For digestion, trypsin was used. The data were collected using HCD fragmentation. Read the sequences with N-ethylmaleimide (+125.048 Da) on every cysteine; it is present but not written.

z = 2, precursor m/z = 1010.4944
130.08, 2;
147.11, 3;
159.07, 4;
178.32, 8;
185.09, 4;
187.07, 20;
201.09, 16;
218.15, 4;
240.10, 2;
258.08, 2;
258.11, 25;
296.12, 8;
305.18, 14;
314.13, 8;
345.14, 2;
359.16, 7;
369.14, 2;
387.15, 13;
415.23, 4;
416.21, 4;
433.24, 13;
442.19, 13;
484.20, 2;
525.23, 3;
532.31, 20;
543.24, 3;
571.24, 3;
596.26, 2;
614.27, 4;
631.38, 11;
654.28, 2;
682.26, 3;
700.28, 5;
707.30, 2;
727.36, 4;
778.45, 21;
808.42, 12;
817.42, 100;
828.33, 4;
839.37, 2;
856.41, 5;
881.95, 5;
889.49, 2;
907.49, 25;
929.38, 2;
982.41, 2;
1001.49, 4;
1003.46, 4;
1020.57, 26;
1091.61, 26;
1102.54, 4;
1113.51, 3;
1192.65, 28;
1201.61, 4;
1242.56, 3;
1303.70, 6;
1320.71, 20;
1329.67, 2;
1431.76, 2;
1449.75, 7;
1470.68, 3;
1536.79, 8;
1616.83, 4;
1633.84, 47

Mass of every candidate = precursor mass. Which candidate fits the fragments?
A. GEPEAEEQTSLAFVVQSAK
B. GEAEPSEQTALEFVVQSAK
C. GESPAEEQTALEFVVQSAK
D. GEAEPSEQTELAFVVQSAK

Selected: B, GEAEPSEQTALEFVVQSAK.

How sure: secure
Peaks accounted for: 130.08 y1-17; 147.11 y1; 159.07 a2; 185.09 PS internal; 187.07 b2; 201.09 EA internal; 218.15 y2; 240.10 b3-18; 258.11 b3; 296.12 EPS-18 internal; 305.18 y3; 314.13 EPS internal; 345.14 SEQ internal; 359.16 a4; 369.14 b4-18; 387.15 b4; 415.23 y4-18; 416.21 y4-17; 433.24 y4; 442.19 PSEQ internal; 484.20 b5; 532.31 y5; 543.24 a6; 571.24 b6; 631.38 y6; 682.26 b7-18; 700.28 b7; 778.45 y7; 808.42 y15-18^2; 817.42 y15^2; 828.33 b8; 881.95 y16^2; 907.49 y8; 929.38 b9; 982.41 b10-18; 1001.49 precursor-18^2; 1020.57 y9; 1091.61 y10; 1113.51 b11; 1192.65 y11; 1303.70 y12-17; 1320.71 y12; 1431.76 y13-18; 1449.75 y13; 1470.68 b14-18; 1536.79 y14; 1616.83 y15-17; 1633.84 y15